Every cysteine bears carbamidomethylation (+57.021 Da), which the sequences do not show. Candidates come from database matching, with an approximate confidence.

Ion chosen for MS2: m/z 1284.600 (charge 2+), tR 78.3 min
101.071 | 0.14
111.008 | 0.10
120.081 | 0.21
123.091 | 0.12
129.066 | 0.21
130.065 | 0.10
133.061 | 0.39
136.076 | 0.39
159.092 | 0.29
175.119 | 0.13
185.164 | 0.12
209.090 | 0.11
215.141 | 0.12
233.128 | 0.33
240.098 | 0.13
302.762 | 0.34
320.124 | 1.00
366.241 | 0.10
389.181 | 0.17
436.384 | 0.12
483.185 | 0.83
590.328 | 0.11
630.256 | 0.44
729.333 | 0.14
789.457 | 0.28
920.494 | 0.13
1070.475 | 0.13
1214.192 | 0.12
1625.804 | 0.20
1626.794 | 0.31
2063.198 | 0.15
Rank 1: [Formyl]-YQYFVVDPMAEYNMPQYILR (prob. 40%); anything else (prob. 60%)
Measured neutral mass: 2567.185 Da
What each peak is: 320.124 (b2), 483.185 (b3), 630.256 (b4), 136.076 (imm. Y), 1626.794 (y13 13C), 789.457 (y6), 120.081 (imm. F), 1625.804 (y13), 389.181 (internal PQY), 729.333 (b5), 101.071 (imm. Q), 175.119 (y1), 920.494 (y7)

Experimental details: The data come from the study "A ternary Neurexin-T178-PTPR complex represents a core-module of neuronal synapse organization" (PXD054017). Species listed for the study: Mus musculus and Rattus norvegicus. Experimental condition: genotype: T178B knockdown (shRNA); treatment: affinity purification with anti-PTPRS; method: Q Exactive HF-X, HCD top25. Proteolysis was carried out with trypsin.